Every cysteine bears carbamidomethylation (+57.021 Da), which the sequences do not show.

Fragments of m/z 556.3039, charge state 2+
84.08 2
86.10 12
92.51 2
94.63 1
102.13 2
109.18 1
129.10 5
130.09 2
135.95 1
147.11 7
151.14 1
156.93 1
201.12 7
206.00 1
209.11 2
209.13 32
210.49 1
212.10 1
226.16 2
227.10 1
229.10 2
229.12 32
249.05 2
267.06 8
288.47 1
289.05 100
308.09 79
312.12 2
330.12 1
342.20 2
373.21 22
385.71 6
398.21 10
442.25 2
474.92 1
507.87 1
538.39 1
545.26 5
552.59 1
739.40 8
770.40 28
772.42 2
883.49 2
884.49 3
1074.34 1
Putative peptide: VEIPKGDPEK 0.99
Modifications: none
Molecular formula: C49H82N12O17
Cleavages seen: 5 of 9
Precursor neutral mass: 1110.593 Da
Residues the ladder does not order: V1-E2, P4-K5, G6-D7, P8-E9
Peak identities:
- immonium K-NH3, 84.08
- immonium L/I, 86.10
- y1-H2O, 129.10
- y1-NH3, 130.09
- y1, 147.11
- a2, 201.12
- b2, 229.12
- b3, 342.20
- y3, 373.21
- y7++, 385.71
- PKGD internal, 398.21
- y8++, 442.25
- y5, 545.26
- b7, 739.40
- y7, 770.40
- y8, 883.49

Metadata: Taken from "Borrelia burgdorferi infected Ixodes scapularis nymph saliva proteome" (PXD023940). Recorded for this sample: organism: Ixodes scapularis; material: saliva. The sample was digested using trypsin. Instrument: Q Exactive.